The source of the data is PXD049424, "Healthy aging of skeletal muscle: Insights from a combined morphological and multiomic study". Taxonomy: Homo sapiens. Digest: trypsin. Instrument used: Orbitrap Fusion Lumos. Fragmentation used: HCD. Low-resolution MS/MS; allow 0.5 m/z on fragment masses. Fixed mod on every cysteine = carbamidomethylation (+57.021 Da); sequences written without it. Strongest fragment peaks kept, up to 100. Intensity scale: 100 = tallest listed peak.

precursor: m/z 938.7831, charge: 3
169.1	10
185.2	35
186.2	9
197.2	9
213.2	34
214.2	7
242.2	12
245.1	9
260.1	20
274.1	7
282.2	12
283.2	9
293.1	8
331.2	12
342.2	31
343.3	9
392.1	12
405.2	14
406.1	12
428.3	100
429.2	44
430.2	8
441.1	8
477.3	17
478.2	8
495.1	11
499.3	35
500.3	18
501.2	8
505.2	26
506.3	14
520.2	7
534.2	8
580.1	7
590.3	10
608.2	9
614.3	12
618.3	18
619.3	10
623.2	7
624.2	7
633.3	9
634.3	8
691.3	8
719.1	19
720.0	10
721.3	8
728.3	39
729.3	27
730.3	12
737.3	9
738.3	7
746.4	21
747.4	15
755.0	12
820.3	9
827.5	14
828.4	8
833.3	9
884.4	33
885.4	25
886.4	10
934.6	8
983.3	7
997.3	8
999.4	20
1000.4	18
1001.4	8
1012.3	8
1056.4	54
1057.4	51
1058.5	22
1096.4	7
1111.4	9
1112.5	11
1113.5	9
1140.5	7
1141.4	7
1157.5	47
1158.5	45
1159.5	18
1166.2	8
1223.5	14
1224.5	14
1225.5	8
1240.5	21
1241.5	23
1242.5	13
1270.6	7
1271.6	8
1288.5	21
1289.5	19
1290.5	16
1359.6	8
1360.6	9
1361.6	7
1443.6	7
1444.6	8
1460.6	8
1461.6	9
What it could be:
* IVEYLQ(deam)SYDEITAMTGDGVNDAPALK, leaning, 70%
* IVEYLQSYDEITAMTGDGVN(deam)DAPALK, doubtful, 10%
* none of these, doubtful, 20%
Positional isomers that this scan does not fully resolve.
What each peak is (first sequence): a2 at 185.2, b2 at 213.2, y2-18 at 242.2, y2 at 260.1, y3 at 331.2, b3 at 342.2, y4 at 428.3, a4 at 477.3, y5 at 499.3, b4 at 505.2, a5 at 590.3, y6 at 614.3, b5 at 618.3, y7 at 728.3, b13-18(2+) at 755.0, y8 at 827.5, y8 isotope at 828.4, y9 at 884.4, y10 at 999.4, y11 at 1056.4, b9 at 1112.5, b9 isotope at 1113.5, y12-17 at 1140.5, y12 at 1157.5, b10-18 at 1223.5, b10 at 1241.5, y13-18 at 1270.6, y13-17 at 1271.6, y13 at 1288.5, y13 isotope at 1289.5, y14 at 1359.6, y15-17 at 1443.6, y15-17 isotope at 1444.6, y15 at 1460.6